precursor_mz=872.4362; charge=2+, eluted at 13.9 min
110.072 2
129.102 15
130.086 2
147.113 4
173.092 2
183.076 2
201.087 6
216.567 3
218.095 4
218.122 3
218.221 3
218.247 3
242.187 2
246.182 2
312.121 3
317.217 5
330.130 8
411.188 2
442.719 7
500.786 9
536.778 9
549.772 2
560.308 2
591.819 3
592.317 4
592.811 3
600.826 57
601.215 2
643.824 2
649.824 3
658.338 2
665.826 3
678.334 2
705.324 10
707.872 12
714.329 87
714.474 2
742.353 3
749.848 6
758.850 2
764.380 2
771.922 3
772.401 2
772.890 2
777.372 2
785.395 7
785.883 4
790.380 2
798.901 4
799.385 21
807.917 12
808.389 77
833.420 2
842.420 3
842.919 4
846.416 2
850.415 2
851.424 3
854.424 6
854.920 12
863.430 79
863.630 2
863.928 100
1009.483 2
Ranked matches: {"EAEVDAEQRRGADAVK": "very high, 99%"}
Mods: none
Monoisotopic mass: 1742.8547 Da
Mass error: +1.8 ppm
Residues the ladder does not order: A6-E7, Q8-R10, G11-D13
Fragment ions: 147.113 -> y1 +K, 246.182 -> y2 +V, 317.217 -> y3 +A, 560.308 -> y6 +GAD, 500.786 -> y9++ +QRR, 600.826 -> y11++ +AE, 658.338 -> y12++ +D, 707.872 -> y13++ +V, 772.401 -> y14++ +E, 807.917 -> y15++ +A, 201.087 -> b2 +EA, 330.130 -> b3 +E, 714.329 -> b13++, 749.848 -> b14++ +A, 799.385 -> b15++ +V, 129.102 -> y1-H2O, 130.086 -> y1-NH3, 591.819 -> y11-H2O++, 592.317 -> y11-NH3++, 649.824 -> y12-NH3++, 798.901 -> y15-H2O++, 183.076 -> b2-H2O, 312.121 -> b3-H2O, 411.188 -> b4-H2O, 705.324 -> b13-H2O++, 790.380 -> b15-H2O++, 173.092 -> a2, 863.430 -> p-H2O++, 863.928 -> p-NH3++

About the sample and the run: Sample source (organism): Siniperca chuatsi. The study profiles the peptidome of Chouguiyu, a traditional fermented mandarin fish, after 0, 4 and 8 days of fermentation, with three samples per time point. It aims to identify ACE inhibitory peptides, their precursor proteins, and the microbes whose proteases may form them. The sample: material: fermented fish (Chouguiyu); treatment: spontaneous fermentation; time: 8 days fermentation; extract: peptide extract (0.01 M HCl, ethanol deproteinised). Digestion enzyme: none used. Fragment spectra were generated by HCD and measured on Q Exactive HF.